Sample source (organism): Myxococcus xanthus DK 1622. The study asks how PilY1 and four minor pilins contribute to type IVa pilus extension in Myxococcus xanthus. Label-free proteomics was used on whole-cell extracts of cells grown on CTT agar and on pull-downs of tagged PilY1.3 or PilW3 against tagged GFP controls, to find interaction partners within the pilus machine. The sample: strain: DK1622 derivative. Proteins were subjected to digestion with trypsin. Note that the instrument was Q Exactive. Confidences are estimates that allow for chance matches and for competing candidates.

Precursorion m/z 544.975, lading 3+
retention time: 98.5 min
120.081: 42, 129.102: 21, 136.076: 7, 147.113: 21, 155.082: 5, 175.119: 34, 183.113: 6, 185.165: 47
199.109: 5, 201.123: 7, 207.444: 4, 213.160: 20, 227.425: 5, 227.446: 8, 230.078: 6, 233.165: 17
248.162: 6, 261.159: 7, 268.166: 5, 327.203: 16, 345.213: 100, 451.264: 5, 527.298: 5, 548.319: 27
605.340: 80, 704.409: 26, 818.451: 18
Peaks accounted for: 175.12 is y1+ | 451.26 is y3+ | 548.32 is y4+ | 605.34 is y5+ | 704.41 is y6+ | 818.45 is y7+ | 213.16 is b2+ | 185.17 is a2+ | 155.08 is internal-GP | 230.08 is internal-DN | 233.17 is internal-LF-CO | 261.16 is internal-LF | 327.20 is internal-LNV | 120.08 is immonium F | 136.08 is immonium Y
ID: VLFIDNLNVGPYLR [high]
Modifications: none
Calculated mass: 1631.9035 Da
Explained intensity: 65%
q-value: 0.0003
Organism: Myxococcus xanthus
Stretches of unproven order: V1-L2, F3-L7, Y12-L13